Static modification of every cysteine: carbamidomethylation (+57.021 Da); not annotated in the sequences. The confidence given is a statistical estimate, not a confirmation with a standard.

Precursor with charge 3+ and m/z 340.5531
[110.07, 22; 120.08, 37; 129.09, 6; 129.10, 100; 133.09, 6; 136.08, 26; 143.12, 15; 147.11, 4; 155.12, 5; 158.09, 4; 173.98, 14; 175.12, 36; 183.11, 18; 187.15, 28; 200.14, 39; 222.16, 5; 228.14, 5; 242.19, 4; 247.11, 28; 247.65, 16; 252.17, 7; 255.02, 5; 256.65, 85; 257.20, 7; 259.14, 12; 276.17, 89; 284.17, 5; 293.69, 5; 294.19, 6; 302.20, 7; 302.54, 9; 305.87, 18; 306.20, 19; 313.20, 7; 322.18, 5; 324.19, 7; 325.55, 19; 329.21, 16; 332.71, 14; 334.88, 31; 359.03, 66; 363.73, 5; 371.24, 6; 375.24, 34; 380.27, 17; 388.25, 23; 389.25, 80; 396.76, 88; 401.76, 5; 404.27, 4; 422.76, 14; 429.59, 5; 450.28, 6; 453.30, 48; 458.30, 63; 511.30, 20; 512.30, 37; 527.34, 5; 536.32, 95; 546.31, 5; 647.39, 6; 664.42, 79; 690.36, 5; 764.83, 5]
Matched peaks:
y1	175.12
y2	276.17
y3	389.25
y4	536.32
y5	664.42
y5^2+	332.71
y6^2+	396.76
y7^2+	453.30
y7^3+	302.54
b2	228.14
y1-NH3	158.09
y2-NH3	259.14
y3-H2O	371.24
y5-NH3	647.39
y6-NH3^2+	388.25
a2	200.14
precursor-NH3^3+	334.88
internal-LK	242.19
internal-KK	257.20
internal-KKF	404.27
Imm-F	120.08
Match: NLKKFLTR, probability 99%
Mods: none
Theoretical neutral mass: 1018.6287 Da
Precursor error: +8.5 ppm
Matched intensity: 48%
Bond coverage: 7 of 7
From protein: Rho GTPase-activating protein 12 (ARHGAP12, Q8IWW6)
Organism: Homo sapiens

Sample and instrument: The biological material was derived from Homo sapiens. Protein cleavage by trypsin. How were the ions fragmented? By HCD.